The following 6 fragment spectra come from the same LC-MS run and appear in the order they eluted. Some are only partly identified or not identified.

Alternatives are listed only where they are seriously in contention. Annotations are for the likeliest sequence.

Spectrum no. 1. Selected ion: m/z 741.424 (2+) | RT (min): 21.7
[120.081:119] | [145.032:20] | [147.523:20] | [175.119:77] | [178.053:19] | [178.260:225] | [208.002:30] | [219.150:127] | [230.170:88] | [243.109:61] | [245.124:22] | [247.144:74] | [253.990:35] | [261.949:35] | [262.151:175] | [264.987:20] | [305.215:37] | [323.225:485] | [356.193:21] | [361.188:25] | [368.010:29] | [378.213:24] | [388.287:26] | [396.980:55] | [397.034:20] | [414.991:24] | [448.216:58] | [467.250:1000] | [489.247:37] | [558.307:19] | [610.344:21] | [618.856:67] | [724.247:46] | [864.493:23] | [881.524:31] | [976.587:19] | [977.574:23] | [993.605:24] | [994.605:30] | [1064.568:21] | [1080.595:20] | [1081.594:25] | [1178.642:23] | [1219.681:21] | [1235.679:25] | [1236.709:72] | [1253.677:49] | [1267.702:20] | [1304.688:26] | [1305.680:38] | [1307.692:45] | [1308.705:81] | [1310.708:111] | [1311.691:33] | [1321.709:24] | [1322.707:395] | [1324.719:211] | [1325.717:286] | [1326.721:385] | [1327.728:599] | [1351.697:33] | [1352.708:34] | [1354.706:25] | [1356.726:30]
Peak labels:
120.081,Imm-F
175.119,y1
219.150,a2
245.124,y2-NH3
247.144,b2
262.151,y2
305.215,cleaved tag
361.188,b3
448.216,y4
489.247,b4
993.605,y6
994.605,y6 iso1
Peptide matches: {"FVNQLK(tmtpro)GESR": "75%"}
Precursor neutral mass: 1480.833 Da

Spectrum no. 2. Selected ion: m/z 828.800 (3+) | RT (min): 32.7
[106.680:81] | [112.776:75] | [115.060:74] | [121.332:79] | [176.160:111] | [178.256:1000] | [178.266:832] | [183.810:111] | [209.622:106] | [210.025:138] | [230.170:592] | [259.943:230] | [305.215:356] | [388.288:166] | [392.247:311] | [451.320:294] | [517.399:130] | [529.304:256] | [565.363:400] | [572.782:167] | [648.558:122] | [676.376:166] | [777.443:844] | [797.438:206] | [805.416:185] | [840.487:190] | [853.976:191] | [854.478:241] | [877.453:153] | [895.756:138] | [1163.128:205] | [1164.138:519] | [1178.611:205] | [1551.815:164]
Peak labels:
305.215,cleaved tag
392.247,b1
451.320,y1
529.304,b2
565.363,y2
676.376,b3
777.443,y4
797.438,b9++
805.416,b4
853.976,b10++
854.478,b10++ iso1
Peptide matches: {"(tmtpro)-SHFEANNGK(tmtpro)LPDNK(tmtpro) selected as M+1": "98%"}
PTMs: a TMTpro tag on the N-terminus, a TMTpro tag on K9 and a TMTpro tag on K14
Bonds covered: 8 of 13
Organism: Mus musculus
Precursor neutral mass: 2483.378 Da (M+1 peak)

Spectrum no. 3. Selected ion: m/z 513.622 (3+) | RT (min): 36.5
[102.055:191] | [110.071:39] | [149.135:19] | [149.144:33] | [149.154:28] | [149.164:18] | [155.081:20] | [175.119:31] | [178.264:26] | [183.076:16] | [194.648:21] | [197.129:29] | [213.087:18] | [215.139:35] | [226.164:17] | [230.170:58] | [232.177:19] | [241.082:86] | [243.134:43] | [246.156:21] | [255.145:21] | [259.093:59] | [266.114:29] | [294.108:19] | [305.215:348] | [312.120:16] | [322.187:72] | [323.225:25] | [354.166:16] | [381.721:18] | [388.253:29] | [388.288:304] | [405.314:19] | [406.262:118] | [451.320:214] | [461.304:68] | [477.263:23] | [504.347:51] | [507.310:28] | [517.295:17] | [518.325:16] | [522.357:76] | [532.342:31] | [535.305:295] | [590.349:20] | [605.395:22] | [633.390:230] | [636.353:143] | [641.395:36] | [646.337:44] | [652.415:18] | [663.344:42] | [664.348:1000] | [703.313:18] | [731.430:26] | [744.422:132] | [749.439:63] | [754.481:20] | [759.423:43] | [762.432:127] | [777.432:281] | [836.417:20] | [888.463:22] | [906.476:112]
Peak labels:
102.055,Imm-E
155.081,int(E(-h2o)A-CO)
183.076,int(E(-h2o)A)
213.087,int(EE(-h2o)-CO)
215.139,int(EL-CO)
226.164,y1++
241.082,int(EE(-h2o))
243.134,int(EL)
259.093,int(EE)
294.108,int(EE(-h2o)A-H2O)
305.215,cleaved tag
312.120,int(EE(-h2o)A)
354.166,int(LEE(-h2o))
381.721,y4++
406.262,b1
451.320,y1
504.347,y2-H2O
507.310,a2
517.295,b2-H2O
522.357,y2
535.305,b2
633.390,y3
636.353,a3
646.337,b3-H2O
664.348,b3
744.422,y4-H2O
749.439,a4
759.423,b4-H2O
762.432,y4
777.432,b4
888.463,b5-H2O
906.476,b5
Peptide matches: {"(tmtpro)-TEELEE(-h2o)AK(tmtpro)": "85%"}
PTMs: a TMTpro tag on the N-terminus, dehydration on E6 and a TMTpro tag on K8
Bonds covered: 7 of 7
Precursor neutral mass: 1537.844 Da

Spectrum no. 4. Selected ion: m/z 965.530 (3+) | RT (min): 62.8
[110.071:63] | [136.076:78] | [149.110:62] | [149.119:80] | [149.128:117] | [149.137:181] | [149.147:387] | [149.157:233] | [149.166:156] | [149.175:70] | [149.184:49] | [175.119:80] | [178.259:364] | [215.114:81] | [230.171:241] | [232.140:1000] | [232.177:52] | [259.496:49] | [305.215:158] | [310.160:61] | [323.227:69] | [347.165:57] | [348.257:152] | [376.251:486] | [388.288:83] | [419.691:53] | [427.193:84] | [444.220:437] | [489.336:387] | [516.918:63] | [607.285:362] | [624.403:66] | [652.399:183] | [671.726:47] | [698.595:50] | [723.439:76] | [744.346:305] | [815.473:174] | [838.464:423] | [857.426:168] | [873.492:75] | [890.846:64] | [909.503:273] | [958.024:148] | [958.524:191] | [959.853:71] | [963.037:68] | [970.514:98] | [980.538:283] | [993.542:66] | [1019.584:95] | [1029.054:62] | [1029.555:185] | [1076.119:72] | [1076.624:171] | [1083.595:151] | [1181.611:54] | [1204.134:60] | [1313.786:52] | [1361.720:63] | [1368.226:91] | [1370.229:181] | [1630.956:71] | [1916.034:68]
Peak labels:
110.071,Imm-H
136.076,Imm-Y
175.119,y1
215.114,y2-NH3
232.140,y2
305.215,cleaved tag
347.165,y3
348.257,a1
376.251,b1
427.193,y4-NH3
444.220,y4
489.336,b2
607.285,y5
624.403,a3
652.399,b3
723.439,b4
744.346,y6
815.473,y11++
838.464,b5
857.426,y7
909.503,b6
958.024,y14++
958.524,y14++ iso1
959.853,precursor-NH3+++
963.037,b13++
970.514,y8
980.538,b7
993.542,y15++
1019.584,b14++
1029.054,y16++
1076.119,b15++
1076.624,b15++ iso1
1083.595,y9
Peptide matches: {"(tmtpro)-ALYADAAP(ox)GDK(tmtpro)NLLLHYPDGR": "70%"}
Precursor neutral mass: 2893.568 Da

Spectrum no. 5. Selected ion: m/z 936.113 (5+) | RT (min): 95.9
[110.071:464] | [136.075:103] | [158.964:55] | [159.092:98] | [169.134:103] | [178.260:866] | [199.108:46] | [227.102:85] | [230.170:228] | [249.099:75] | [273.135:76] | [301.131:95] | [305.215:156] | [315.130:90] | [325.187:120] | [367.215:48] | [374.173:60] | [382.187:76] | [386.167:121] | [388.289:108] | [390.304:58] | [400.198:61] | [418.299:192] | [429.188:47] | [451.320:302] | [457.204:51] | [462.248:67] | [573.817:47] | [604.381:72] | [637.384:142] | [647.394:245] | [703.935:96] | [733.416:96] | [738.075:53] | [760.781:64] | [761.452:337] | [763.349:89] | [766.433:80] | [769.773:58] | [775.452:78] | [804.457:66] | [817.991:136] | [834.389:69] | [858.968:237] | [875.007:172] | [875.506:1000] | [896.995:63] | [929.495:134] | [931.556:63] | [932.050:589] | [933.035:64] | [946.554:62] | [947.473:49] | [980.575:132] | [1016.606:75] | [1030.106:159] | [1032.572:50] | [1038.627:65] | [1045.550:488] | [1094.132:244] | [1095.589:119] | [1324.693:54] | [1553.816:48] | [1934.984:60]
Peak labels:
110.071,Imm-H
136.075,Imm-Y
159.092,Imm-W
199.108,int(PE-CO)
227.102,int(PE)
273.135,int(HY-CO)
301.131,int(HY)
305.215,cleaved tag
325.187,int(PVQ)
374.173,int(PEF)
390.304,a1
400.198,int(HYV)
418.299,b1
429.188,int(QHY)
451.320,y1
462.248,int(PVQH)
604.381,b2
637.384,y3
647.394,b6++
703.935,b7++
733.416,b3
761.452,b8++
766.433,y4
775.452,b15+++
804.457,b4
817.991,b9++
858.968,y9++
875.506,b10++
929.495,y5
932.050,b11++
980.575,b12++
1030.106,b13++
1032.572,int(PEFPEK(tmtpro))
1045.550,y12++
1094.132,b14++
Peptide matches: {"(tmtpro)-LWEAGK(tmtpro)LDLDLPVQHYVPEFPEK(tmtpro)EYEGEK(tmtpro) selected as M+1": "90%", "(tmtpro)-LWEAGK(tmtpro)LDLDLPVQ(deam)HYVPEFPEK(tmtpro)EYEGEK(tmtpro)": "5%"}
A deamidated peptide is hard to tell from a heavier isotope of the unmodified one.
PTMs: a TMTpro tag on the N-terminus, a TMTpro tag on K6, a TMTpro tag on K23 and a TMTpro tag on K29
Bonds covered: 20 of 28
Organism: Mus musculus
Precursor neutral mass: 4675.529 Da (M+1 peak)

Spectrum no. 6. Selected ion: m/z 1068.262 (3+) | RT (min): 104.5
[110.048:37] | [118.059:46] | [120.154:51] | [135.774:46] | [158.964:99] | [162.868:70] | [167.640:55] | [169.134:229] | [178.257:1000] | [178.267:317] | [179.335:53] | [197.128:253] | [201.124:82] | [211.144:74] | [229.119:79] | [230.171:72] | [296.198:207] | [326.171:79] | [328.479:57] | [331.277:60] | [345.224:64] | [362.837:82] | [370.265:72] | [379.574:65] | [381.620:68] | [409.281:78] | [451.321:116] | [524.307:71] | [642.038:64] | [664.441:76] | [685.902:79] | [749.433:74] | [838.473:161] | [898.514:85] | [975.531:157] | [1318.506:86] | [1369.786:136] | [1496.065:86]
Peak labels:
201.124,a2
229.119,b2
296.198,int(PVV)
326.171,b3
409.281,int(IPVV)
451.321,y1
524.307,b5
749.433,y10++
838.473,y4
898.514,y13++
975.531,y5
1369.786,y9
Peptide matches: {"DIPVVIDADGLWLVAQQPALIHSYHK(tmtpro)": "90%"}
PTMs: a TMTpro tag on K26
Bonds covered: 9 of 25
Organism: Mus musculus
Precursor neutral mass: 3201.764 Da

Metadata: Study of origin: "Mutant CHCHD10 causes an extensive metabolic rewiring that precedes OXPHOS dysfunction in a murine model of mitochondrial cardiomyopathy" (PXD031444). Taxonomy: Mus musculus. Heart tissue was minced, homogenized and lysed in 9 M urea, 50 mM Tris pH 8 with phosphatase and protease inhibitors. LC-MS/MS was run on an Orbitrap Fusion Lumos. The digesting enzyme was trypsin. Peptides were fragmented with HCD and the spectra were recorded on Orbitrap Fusion Lumos.